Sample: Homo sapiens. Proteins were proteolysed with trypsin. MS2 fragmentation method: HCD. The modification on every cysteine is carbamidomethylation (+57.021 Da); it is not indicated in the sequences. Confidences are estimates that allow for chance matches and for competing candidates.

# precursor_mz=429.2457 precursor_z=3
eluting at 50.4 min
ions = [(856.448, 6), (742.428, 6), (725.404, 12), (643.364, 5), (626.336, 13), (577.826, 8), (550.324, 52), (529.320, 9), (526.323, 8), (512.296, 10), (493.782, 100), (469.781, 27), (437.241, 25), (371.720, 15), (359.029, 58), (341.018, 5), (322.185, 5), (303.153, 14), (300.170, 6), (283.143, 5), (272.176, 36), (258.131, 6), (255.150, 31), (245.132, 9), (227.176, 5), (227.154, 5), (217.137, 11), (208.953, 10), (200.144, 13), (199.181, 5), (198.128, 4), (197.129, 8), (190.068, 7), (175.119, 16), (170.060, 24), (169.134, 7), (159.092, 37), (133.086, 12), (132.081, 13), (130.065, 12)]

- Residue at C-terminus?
  Arginine, symbol R.

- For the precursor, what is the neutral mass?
  (m/z − 1.00728) × 3 = 1284.715 Da.

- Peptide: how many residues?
  10 amino acid residues.

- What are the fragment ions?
  imm W at 159.092, y1 at 175.119, LL-CO internal at 199.181, LM-CO internal at 217.137, LL internal at 227.176, LM internal at 245.132, a2 at 272.176, b2 at 300.170, y5^2 at 322.185, y6^2 at 371.720, y7^2 at 437.241, y8^2 at 493.782, y4-NH3 at 512.296, y4 at 529.320, y9^2 at 550.324, y5-NH3 at 626.336, b5 at 643.364, y6-NH3 at 725.404, y6 at 742.428, y7-NH3 at 856.448

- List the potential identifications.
    WLLMVNPTRR | 99%